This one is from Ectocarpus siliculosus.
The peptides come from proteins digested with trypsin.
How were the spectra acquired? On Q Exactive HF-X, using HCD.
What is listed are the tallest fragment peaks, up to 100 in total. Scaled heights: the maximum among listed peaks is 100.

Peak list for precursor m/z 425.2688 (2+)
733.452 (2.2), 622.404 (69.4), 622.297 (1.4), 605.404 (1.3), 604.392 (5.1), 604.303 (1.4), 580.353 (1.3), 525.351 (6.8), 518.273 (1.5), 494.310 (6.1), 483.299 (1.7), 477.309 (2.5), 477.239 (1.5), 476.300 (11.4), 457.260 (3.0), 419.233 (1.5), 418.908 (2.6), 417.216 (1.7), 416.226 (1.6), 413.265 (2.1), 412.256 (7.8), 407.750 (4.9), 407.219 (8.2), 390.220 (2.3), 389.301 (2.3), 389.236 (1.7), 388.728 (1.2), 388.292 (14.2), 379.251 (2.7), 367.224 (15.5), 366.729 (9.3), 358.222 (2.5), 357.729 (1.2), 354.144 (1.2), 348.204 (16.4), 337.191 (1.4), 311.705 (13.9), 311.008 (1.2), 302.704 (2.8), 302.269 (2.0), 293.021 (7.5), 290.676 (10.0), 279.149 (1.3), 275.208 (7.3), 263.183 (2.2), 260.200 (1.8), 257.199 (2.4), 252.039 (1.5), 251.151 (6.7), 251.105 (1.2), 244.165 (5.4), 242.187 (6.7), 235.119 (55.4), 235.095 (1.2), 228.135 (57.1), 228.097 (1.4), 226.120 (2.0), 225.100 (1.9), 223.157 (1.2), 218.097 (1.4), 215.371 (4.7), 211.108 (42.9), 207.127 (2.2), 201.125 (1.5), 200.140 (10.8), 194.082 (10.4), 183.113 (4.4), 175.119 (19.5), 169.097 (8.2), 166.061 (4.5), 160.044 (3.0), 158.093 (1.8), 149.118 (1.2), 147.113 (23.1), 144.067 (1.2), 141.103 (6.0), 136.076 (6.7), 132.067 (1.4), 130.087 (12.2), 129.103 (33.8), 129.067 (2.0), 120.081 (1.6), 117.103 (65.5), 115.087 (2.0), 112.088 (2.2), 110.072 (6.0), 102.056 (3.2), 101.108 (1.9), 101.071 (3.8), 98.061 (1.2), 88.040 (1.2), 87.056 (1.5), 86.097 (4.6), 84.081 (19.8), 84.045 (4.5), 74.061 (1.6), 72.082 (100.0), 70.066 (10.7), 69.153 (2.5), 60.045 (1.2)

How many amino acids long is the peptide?
Peptide length = 7 residues.

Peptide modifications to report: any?
No reportable modification.

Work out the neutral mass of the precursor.
In daltons, 848.523, from (m/z − 1.00728) × 2.

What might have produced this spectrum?
VQPHLKK - 0.90

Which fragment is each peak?
y1 147.113
y2 275.208
y3 388.292
y4 525.351
y4^2 263.183
y5 622.404
y5^2 311.705
b2 228.135
y1-H2O 129.103
y1-NH3 130.087
y2-H2O 257.199
y6-NH3^2 367.224
b2-NH3 211.108
a2 200.140
int(HL-CO) 223.157
int(QP) 226.120
int(PH) 235.119
int(LK) 242.187
int(HL) 251.151
int(PHL) 348.204
int(PHLK) 476.300
imm. P 70.066
imm. V 72.082
imm. Q-NH3 84.045
imm. K-NH3 84.081
imm. L/I 86.097
imm. Q 101.071
imm. K 101.108
imm. H 110.072

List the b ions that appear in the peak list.
b2.